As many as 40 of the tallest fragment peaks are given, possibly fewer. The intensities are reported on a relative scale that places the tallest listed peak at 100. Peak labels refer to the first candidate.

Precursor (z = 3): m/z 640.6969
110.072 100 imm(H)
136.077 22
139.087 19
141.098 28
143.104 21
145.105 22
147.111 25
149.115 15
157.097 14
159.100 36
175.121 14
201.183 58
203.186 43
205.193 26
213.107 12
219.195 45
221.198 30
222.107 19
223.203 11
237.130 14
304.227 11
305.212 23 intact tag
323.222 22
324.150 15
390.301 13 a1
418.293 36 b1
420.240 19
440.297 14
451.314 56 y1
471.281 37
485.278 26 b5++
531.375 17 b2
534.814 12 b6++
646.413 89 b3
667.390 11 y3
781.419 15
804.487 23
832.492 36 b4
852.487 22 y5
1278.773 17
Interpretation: (+304.21)-ILDWHVANTDK(+304.21)
Est. probability: 99%
Modified residues: an iTRAQ 8-plex tag on the N-terminus and an iTRAQ 8-plex tag on K11
Molecular formula: C73[13C]14H138N22[15N]2O24
Calculated mass: 1919.0726 Da
Precursor error: -2.0 ppm
Matched intensity: 40%
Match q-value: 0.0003
Protein: Transaldolase (TALDO1, P37837)
Residues: 193-203
Neutral mass: 1919.069 Da

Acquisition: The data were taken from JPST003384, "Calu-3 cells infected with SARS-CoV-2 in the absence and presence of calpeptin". Origin (species): Homo sapiens. Recorded for this sample: strain: Calu-3; material: cells. The sample was digested using trypsin. Mass spectrometer used: TripleTOF 5600.